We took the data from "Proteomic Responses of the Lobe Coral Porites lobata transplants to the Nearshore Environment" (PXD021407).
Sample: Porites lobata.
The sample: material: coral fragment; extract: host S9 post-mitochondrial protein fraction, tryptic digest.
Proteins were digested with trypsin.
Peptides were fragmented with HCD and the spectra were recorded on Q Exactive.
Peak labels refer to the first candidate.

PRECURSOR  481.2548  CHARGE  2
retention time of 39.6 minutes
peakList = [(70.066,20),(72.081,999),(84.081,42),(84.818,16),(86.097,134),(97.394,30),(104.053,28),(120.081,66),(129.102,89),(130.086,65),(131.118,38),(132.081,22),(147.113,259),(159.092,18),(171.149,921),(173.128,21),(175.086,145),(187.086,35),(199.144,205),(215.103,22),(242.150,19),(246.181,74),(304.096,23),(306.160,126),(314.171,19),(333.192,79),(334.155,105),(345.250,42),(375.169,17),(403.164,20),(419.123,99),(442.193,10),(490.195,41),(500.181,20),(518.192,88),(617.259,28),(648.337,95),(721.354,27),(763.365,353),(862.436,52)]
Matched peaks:
y1	147.113
y2	246.181
y3	345.250
y6	648.337
y7	763.365
y8	862.436
b2	199.144
b3	314.171
b6	617.259
y1-H2O	129.102
y1-NH3	130.086
a2	171.149
int. VD	215.103
int. DGM	304.096
int. VDGM	403.164
int. DGMD	419.123
V immonium	72.081
K-NH3 immonium	84.081
M immonium	104.053
Top candidate: VVDGMDVVK - firm, 99%
PTMs: none
Formula: C41H72N10O14S
Precursor mass error: +0.0 ppm
Share of listed intensity explained: 76%
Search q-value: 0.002
From protein: Peptidyl-prolyl cis-trans isomerase (PLOB_00030013, A0ABN8NWU6)
Taxon: Porites lobata
Observed mass: 960.495 Da
Specificity: one end was not made by the enzyme
Order not shown by the fragments: G4-D6